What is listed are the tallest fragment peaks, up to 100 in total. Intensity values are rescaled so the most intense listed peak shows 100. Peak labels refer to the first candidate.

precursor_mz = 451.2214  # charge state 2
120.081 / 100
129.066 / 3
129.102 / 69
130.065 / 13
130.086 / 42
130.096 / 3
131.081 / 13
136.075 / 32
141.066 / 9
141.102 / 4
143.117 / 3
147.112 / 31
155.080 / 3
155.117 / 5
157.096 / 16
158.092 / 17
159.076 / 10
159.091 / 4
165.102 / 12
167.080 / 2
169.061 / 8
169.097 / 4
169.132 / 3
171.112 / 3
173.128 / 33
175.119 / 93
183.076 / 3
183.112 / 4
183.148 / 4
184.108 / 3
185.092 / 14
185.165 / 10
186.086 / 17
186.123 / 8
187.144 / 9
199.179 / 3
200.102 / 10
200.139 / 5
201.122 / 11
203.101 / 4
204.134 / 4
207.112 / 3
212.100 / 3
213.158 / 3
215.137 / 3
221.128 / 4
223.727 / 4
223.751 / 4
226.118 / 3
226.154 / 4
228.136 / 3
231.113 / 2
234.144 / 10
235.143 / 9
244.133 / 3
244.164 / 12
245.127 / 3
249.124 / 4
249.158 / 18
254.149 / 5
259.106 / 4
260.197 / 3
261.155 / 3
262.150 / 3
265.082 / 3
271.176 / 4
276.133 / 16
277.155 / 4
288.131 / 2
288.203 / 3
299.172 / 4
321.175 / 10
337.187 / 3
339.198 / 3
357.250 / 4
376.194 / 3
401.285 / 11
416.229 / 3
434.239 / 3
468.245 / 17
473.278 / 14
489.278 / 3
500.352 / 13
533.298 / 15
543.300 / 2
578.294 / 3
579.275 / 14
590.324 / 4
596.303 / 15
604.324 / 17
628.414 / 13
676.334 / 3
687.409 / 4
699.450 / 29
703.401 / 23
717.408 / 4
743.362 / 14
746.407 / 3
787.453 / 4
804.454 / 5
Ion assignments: 147.112 [y1 +K], 234.144 [y2 +S], 321.175 [y3 +S], 468.245 [y4 +F], 596.303 [y5 +Q], 159.076 [b2 +GT], 129.102 [y1-H2O], 130.086 [y1-NH3], 578.294 [y5-H2O], 579.275 [y5-NH3], 141.066 [b2-H2O], 288.131 [b3-H2O], 131.081 [a2], 120.081 [F immonium]
Call: GTFQFSSK, confident, 99%
Modified residues: none
Monoisotopic mass: 900.4341 Da
Intensity explained: 33%
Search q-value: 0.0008
Protein: Transcription factor PU.1 (Spi1, P17433)
Precursor neutral mass: 900.428 Da
Order taken from the database: G1-T2
Further peaks fit a co-eluting peptide: ANLMAQVR (2+), giving 175.119 [y1], 186.086 [b2], 299.172 [b3], 473.278 [y4], 604.324 [y5], 717.408 [y6]

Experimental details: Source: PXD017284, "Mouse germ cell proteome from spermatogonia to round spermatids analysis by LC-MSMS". Organism(s): Mus musculus. Sample details: material: male germ cells; fraction: fraction 4. Proteins were proteolysed with trypsin. Acquisition details: instrument Q Exactive HF, fragmentation HCD.